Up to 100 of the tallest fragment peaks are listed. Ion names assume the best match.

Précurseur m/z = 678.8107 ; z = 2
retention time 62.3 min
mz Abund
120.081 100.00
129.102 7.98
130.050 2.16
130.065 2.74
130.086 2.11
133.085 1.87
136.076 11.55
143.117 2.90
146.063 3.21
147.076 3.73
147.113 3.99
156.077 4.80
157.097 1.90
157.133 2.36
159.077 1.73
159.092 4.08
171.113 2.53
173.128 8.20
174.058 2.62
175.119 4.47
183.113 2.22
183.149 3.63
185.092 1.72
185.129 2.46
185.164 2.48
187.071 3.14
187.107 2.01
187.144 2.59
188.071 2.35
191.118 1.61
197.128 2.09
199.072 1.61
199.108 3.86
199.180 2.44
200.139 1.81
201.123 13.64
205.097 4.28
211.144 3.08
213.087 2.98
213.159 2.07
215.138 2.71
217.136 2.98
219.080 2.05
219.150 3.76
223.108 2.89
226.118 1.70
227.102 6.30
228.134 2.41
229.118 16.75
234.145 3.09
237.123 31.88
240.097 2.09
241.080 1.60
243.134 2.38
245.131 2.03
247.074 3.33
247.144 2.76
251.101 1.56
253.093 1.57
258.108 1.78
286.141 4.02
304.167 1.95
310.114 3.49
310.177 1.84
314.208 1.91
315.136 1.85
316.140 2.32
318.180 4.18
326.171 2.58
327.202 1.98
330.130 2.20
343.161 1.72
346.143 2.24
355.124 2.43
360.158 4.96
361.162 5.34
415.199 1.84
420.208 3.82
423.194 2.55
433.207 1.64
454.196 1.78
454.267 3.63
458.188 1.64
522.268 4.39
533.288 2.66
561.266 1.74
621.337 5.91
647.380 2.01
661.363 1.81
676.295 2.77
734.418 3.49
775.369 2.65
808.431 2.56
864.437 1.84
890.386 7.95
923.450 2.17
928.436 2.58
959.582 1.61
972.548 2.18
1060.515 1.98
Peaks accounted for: y(2)+ = 237.123 | b(2)+ = 205.097 | b(3)+ = 304.167 | b(4)+ = 433.207 | b(5)+ = 561.266 | b(6)+ = 676.295 | b(7)+ = 775.369 | b(8)+ = 890.386 | y(3)-H2O+ = 318.180 | b(4)-H2O+ = 415.199 | internal GVE = 286.141 | internal DVD = 330.130 | internal QDV = 343.161 | internal VDM = 346.143 | internal QDVD = 458.188 | imm(F) = 120.081
First choice: FGVEQDVDMVFA (very strong)
Monoisotopic mass: 1355.6068 Da
Share of listed intensity explained: 39%
Backbone bonds with an ion: 8 of 11
Source protein: Pyruvate kinase PKM (Pkm, P52480)
Position in protein: 231-242
Residues whose order the peaks leave open: F1-G2, M9-V10, F11-A12

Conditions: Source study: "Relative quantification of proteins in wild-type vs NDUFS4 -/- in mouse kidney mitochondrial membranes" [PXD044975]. Sample species: Mus musculus. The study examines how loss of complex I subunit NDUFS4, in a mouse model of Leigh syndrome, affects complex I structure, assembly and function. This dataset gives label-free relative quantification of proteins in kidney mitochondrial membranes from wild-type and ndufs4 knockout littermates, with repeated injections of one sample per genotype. Conditions of this sample: material: kidney mitochondrial membranes; genotype: Ndufs4 knockout (-/-); health: Leigh syndrome model; time: age 4-5 weeks. Digestion of the proteins employed trypsin. Instrument: Q Exactive HF (fragmentation by HCD).